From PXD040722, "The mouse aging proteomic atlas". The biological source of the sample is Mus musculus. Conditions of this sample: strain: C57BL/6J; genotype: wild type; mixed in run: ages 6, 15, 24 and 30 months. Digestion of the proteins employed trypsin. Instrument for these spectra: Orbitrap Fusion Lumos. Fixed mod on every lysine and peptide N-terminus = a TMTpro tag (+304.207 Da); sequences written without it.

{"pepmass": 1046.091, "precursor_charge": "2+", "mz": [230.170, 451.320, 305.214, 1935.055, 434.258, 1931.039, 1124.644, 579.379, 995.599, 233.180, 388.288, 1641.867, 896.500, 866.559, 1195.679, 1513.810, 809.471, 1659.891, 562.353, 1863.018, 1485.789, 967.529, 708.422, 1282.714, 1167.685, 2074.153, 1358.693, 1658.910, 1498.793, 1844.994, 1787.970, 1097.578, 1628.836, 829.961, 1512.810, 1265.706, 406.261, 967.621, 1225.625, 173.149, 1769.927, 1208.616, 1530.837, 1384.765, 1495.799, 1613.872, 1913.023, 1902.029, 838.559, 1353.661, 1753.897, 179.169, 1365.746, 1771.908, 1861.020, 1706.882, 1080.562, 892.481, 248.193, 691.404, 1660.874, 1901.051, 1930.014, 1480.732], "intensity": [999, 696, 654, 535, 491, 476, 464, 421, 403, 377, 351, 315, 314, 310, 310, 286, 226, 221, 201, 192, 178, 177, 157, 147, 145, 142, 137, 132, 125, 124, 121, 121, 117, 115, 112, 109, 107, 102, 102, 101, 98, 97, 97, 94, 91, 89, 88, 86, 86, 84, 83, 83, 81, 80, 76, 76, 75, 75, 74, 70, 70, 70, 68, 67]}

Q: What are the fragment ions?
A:
  305.21 whole tag
  406.26 a1
  434.26 b1
  451.32 y1
  562.35 y2-NH3
  579.38 y2
  708.42 y3
  809.47 y4
  838.56 a2
  866.56 b2
  896.50 y5
  967.53 y6
  995.60 b3
  1124.64 b4
  1167.69 a5
  1195.68 b5
  1225.63 y8
  1282.71 b6
  1365.75 b7-H2O
  1512.81 b8

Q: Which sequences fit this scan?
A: EKEEASTEQK, high, 99%

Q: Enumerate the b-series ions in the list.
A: b1, b2, b3, b4, b5, b6 and b8.

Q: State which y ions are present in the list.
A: y1, y2, y3, y4, y5, y6 and y8.

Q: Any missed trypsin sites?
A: Yes, 1: after K2.